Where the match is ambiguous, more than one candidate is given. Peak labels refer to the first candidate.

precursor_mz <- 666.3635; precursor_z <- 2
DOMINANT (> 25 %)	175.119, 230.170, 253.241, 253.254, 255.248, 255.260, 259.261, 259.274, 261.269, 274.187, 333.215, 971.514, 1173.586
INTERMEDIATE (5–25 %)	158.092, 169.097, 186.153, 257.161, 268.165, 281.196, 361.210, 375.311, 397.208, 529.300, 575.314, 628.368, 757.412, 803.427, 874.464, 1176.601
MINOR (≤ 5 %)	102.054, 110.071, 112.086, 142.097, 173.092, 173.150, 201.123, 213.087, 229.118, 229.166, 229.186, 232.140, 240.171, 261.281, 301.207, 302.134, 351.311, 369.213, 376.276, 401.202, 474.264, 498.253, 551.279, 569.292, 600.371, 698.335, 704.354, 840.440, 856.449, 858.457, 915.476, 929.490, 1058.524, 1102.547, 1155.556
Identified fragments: whole tag (230.170), y9 (971.514), a1 (333.215), y2 (274.187), y1 (175.119), b1 (361.210), b3 (529.300), int. PAV (268.165), int. PAVE (397.208), b4 (628.368), b5 (757.412), y5 (575.314), y1-NH3 (158.092), y8 (874.464), y7 (803.427), y2-NH3 (257.161), b6 (858.457), y6 (704.354), int. ETA (302.134), b7 (929.490), int. PAVET (498.253), y8-H2O (856.449), imm(R-NH3) (112.086), y4 (474.264), imm(E) (102.054), int. PAVETA (569.292), int. AVET (401.202), a4 (600.371), b6-H2O (840.440)
Peptide: (+229.16)-MPAVETAEVR, 0.99
Mods: a TMT 6/10/11-plex tag on the N-terminus | Mass error: +0.5 ppm | Intensity explained: 47% | Backbone bonds with an ion: 9 of 9 | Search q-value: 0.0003 | Stretches of unproven order: none

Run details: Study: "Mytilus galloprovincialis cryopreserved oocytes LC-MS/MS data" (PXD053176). The specimen is from Mytilus galloprovincialis. Sample details: material: oocytes; multiplexed conditions: seawater control, DMSO 1.5 M, ethylene glycol 1.5 M, each cryoprotectant with flash freezing or monitored slow freezing; fraction: 3. Protease for the digest: trypsin. The mass spectrometer was LTQ Orbitrap Elite.